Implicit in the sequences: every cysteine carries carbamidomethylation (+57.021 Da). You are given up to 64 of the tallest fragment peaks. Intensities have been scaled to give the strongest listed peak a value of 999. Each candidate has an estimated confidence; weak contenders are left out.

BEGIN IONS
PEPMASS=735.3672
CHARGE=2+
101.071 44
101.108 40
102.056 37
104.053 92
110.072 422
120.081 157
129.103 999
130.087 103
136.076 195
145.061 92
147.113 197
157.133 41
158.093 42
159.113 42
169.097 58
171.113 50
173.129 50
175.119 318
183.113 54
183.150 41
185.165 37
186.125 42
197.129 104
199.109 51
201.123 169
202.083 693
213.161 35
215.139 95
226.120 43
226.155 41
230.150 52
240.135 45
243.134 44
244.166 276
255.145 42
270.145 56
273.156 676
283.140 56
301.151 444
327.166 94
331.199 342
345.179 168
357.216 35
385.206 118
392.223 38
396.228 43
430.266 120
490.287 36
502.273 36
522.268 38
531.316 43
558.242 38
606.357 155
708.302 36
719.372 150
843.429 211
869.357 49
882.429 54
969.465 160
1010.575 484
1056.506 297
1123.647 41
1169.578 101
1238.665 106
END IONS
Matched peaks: 147.113 y1 +K | 244.166 y2 +P | 331.199 y3 +S | 430.266 y4 +V | 531.316 y5 +T | 719.372 y7 +GM | 882.429 y8 +Y | 969.465 y9 +S | 1056.506 y10 +S | 1169.578 y11 +I | 145.061 b2 +SG | 202.083 b3 +G | 301.151 b4 +V | 129.103 y1-H2O | 130.087 y1-NH3 | 226.155 y2-H2O | 283.140 b4-H2O | 396.228 b5-H2O | 273.156 a4 | 357.216 internal-GVIS | 385.206 internal-TVSP | 101.108 imm(K) | 104.053 imm(M) | 136.076 imm(Y)
Best match: SGGVISSYGMTVSPK
Estimated probability: 0.99
Runners-up: none close
Monoisotopic mass: 1468.7232 Da | Matched intensity: 59% | Cleavages seen: 12 of 14 | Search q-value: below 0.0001 | Taxon: Neurospora crassa | Residues whose order the peaks leave open: S1-G2, G9-M10

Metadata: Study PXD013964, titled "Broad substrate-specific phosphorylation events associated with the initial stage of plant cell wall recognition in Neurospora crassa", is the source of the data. The sample material stems from Neurospora crassa. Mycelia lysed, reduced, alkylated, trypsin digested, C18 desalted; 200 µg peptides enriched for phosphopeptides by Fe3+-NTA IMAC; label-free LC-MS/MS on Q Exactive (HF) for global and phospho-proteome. Digestion protease: trypsin.